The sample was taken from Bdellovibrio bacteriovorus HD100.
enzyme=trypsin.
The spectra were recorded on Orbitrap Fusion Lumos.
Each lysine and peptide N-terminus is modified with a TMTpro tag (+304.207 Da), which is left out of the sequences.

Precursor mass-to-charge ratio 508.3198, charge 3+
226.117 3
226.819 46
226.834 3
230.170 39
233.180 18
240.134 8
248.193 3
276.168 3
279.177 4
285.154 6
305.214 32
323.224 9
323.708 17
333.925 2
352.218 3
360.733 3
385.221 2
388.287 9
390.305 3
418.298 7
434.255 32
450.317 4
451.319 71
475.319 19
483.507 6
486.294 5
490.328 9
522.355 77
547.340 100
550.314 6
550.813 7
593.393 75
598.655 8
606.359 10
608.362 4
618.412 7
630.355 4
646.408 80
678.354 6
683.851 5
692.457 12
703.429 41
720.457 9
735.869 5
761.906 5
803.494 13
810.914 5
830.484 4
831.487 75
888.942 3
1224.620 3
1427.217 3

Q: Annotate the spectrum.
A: y1 +K = 451.32, y2 +A = 522.36, y3 +A = 593.39, y4 +V = 692.46, b1 +E = 434.26, b2 +L = 547.34, b3 +V = 646.41, b4 +G = 703.43, b5 +Q = 831.49, y5-NH3 = 803.49, a3 = 618.41, internal VGQ = 285.15, tag ion = 305.21

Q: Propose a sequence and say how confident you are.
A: ELVGQVAAK
ID confidence: 0.99

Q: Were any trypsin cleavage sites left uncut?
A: None.

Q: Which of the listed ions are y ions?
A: y1, y2, y3 and y4.

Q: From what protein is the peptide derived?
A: Large ribosomal subunit protein uL6 (rplF, Q6MJ27), residues 140 to 148.

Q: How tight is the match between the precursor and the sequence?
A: Theoretical m/z 508.3198; mass error 0.0 ppm.